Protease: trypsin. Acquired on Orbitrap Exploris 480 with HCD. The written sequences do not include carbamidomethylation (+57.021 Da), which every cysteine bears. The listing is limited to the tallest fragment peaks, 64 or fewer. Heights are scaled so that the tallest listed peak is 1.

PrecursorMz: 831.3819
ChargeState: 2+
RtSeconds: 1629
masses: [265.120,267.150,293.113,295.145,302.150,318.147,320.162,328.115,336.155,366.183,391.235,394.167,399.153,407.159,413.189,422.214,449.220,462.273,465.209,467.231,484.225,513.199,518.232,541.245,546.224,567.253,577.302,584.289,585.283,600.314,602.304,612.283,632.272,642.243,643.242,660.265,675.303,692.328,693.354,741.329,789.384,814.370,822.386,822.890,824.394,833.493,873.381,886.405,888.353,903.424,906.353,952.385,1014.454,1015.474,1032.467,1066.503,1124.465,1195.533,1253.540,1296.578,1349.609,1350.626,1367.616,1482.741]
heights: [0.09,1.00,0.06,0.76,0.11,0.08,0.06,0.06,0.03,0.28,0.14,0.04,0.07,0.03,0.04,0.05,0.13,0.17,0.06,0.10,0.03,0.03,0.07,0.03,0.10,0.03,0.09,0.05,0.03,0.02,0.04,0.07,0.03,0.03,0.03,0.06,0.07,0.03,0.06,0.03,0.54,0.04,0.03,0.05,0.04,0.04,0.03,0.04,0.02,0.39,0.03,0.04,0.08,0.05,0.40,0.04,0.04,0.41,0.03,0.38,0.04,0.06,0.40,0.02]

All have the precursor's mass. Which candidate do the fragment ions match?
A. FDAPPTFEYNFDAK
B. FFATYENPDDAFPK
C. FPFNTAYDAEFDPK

Selected: B, FFATYENPDDAFPK.

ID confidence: very likely
Peak assignments: 267.150 is a2 | 295.145 is b2 | 789.384 is y7 | 1195.533 is y10 | 1367.616 is y12 | 1032.467 is y9 | 903.424 is y8 | 1296.578 is y11 | 366.183 is b3 | 462.273 is y4 | 391.235 is y3 | 449.220 is b4-H2O | 302.150 is int. FAT-H2O | 467.231 is b4 | 546.224 is int. PDDAF | 577.302 is y5 | 265.120 is int. TY | 318.147 is int. ATY-H2O | 1014.454 is y9-H2O | 612.283 is b5-H2O | 399.153 is int. PDDA | 675.303 is y6-NH3 | 320.162 is int. FAT | 328.115 is int. PDD | 293.113 is int. YE | 1349.609 is y12-H2O | 886.405 is y8-NH3 | 692.328 is y6 | 741.329 is b6-H2O | 407.159 is int. YEN | 336.155 is int. ATY | 873.381 is b7